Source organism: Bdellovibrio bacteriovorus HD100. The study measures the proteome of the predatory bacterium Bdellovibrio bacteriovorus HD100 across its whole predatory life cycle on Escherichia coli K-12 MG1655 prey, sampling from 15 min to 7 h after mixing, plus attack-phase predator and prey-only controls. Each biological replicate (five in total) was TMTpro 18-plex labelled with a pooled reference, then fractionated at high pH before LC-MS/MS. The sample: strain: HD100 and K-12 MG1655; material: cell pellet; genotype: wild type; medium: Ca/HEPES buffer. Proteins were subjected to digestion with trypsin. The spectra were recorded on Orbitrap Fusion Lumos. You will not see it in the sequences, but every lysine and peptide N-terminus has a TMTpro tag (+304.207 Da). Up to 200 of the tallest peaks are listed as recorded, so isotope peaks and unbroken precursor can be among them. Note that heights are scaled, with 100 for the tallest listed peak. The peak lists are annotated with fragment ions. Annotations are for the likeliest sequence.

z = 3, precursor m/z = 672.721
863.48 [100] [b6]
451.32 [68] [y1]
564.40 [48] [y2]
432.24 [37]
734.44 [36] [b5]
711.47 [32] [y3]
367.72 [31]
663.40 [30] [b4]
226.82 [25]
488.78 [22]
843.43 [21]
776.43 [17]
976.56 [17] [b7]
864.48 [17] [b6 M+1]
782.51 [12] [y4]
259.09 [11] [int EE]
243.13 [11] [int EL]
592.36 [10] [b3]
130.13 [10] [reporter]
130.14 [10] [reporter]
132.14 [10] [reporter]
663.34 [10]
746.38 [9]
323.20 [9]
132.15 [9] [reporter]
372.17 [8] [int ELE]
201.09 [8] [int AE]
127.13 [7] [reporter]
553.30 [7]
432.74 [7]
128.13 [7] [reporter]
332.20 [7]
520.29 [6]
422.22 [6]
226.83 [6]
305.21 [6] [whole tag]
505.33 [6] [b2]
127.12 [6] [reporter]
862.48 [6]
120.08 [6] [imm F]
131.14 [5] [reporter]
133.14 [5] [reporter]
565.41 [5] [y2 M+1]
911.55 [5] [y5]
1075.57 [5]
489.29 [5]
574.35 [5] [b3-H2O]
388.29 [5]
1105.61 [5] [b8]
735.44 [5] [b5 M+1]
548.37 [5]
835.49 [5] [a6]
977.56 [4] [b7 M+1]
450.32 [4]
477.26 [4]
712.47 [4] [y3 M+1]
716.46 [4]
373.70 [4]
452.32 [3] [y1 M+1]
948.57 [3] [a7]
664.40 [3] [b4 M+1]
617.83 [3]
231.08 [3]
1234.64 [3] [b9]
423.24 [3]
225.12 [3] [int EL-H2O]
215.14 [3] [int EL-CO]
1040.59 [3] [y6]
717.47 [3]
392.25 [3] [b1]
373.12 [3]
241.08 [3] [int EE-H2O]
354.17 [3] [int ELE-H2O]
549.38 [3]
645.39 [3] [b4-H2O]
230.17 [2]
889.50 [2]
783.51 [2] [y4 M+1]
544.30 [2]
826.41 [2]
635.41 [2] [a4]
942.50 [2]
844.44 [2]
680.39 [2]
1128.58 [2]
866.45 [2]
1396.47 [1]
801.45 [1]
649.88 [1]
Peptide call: SLSAAELEEAFLK
Posterior probability: 0.99
Modified residues: only the fixed ones
Species: Bdellovibrio bacteriovorus
Precursor neutral mass: 2015.141 Da
Order taken from the database: none
Apparently also in the isolation window: GDWLLADVPPEPFTR/3 at m/z 673.03, with b2 477.26, y4 520.29, b3 663.34, y6 746.38, b4 776.43, y7 843.43, b5 889.50, y8 942.50, b7 1075.57